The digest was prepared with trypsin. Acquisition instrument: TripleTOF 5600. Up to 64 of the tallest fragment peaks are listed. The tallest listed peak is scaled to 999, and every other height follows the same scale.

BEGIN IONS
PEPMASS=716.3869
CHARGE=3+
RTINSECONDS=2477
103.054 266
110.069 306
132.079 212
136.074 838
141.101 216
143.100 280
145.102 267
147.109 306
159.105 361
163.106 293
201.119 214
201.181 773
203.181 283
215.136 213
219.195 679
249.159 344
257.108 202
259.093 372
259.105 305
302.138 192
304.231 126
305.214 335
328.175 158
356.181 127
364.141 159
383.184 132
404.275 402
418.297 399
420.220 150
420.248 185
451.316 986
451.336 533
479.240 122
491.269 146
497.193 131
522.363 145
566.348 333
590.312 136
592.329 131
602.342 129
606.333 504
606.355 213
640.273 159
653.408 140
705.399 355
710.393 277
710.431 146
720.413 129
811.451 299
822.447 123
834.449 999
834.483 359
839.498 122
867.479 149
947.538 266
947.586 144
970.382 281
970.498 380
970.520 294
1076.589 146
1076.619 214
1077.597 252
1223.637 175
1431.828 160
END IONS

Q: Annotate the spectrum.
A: 834.449: b5, 451.316: y1, 606.333: b3, 404.275: b1, 705.399: b4, 566.348: y2, 811.451: y5, 710.393: y4, 947.538: b6, 1223.637: b8, 1076.589: b7

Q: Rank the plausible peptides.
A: (itraq8)-VSDVELEFLTGSDK(itraq8)
Match probability: 99%

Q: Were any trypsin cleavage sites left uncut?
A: Zero missed sites.

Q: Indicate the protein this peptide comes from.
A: fructokinase (Ahy_A08g039047, A0A445BV50), residues 205 to 218.

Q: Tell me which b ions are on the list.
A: b1, b3, b4, b5, b6, b7 and b8.